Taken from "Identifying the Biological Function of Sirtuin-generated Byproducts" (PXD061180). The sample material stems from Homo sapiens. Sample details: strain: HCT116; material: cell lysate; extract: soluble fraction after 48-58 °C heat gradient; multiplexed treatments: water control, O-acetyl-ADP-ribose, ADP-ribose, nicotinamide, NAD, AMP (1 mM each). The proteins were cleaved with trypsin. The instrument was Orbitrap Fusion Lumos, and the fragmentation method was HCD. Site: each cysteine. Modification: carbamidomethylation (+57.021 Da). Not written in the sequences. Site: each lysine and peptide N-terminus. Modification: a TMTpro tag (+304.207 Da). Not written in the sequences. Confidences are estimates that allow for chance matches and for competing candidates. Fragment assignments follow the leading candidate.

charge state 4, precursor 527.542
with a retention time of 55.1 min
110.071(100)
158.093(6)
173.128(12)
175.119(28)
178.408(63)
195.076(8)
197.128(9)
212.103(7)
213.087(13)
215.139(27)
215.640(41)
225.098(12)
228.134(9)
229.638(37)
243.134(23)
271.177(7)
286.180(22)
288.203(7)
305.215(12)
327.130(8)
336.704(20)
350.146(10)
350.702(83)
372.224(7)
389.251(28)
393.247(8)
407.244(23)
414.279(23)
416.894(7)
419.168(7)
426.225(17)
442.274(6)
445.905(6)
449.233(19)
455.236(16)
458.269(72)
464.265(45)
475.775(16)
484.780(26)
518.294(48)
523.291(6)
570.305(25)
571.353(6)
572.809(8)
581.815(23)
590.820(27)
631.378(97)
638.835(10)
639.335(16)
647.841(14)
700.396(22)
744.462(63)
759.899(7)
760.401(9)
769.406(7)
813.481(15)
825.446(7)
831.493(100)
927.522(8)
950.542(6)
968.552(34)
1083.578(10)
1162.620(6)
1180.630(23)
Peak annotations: y1 175.119, y2 288.203, y3 389.251, y4 518.294, y5 631.378, y6 744.462, y7 831.493, y8 968.552, y8++ 484.780, y9 1083.578, y10 1180.630, y10++ 590.820, y11++ 647.841, y14++ 825.446, b1 458.269, b1++ 229.638, b2 571.353, b2++ 286.180, b3 700.396, b3++ 350.702, b4 813.481, b4++ 407.244, b5 927.522, b5++ 464.265, b7++ 570.305, b8++ 638.835, b8+++ 426.225, b9+++ 455.236, y1-NH3 158.093, y2-NH3 271.177, y3-NH3 372.224, y8-H2O 950.542, y8-H2O++ 475.775, y10-H2O 1162.620, y10-H2O++ 581.815, y11-NH3++ 639.335, y13-H2O++ 759.899, p-NH3++++ 523.291, int. TL-H2O 197.128, int. NP 212.103, int. PD 213.087, int. TL 215.139, int. HS 225.098, int. IN 228.134, int. LE 243.134, int. NPD 327.130, int. PDH 350.146, imm(H) 110.071, intact tag 305.215, y13-H2O++ isotope 760.401
Assignment: H[Oxidation]LEINPDHSIIETLR
Match confidence: good, 90%
Close rivals: none
Chemical formula: C86[13C]7H152N24[15N]2O29 | Calculated monoisotopic mass: 2106.1394 Da | Bonds covered: 14 of 14 | From protein: Heat shock protein HSP 90-alpha (HSP90AA1, P07900) | Precursor neutral mass: 2106.139 Da | Stretches of unproven order: none